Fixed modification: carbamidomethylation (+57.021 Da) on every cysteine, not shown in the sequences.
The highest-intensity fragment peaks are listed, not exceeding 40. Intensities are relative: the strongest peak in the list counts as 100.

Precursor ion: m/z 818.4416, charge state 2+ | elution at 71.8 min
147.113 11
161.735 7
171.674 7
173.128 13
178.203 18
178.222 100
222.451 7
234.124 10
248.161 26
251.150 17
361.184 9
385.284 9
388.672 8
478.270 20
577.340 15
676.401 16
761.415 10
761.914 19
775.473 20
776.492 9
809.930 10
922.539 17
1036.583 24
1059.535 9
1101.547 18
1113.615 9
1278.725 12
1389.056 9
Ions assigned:
- y1, 147.113
- y2, 248.161
- y4, 478.270
- y5, 577.340
- y6, 676.401
- y7, 775.473
- y8, 922.539
- y9, 1036.583
- y10, 1278.725
- b8, 1059.535
- parent-NH3²⁺, 809.930
- NFV internal, 361.184
Candidate: IDEK(+114.04)NFVVVMVTK
Reliability: high
Modified residues: a diglycine remnant of ubiquitin on K4 | Precursor mass error: -0.9 ppm | Share of listed intensity explained: 41% | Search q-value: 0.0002 | Neutral mass: 1634.869 Da

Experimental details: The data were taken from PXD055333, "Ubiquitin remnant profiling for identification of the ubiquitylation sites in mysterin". Species of origin: Homo sapiens. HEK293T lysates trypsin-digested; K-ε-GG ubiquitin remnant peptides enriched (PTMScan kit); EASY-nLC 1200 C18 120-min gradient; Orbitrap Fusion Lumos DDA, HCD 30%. Experimental condition: strain: HEK293T; material: cells; genotype: mysterin RING finger and RZ finger mutant (H4014N/H4509A) overexpression; extract: K-ε-GG ubiquitin remnant peptide enrichment. Digested with trypsin. MS/MS on Orbitrap Fusion Lumos, fragmentation by HCD.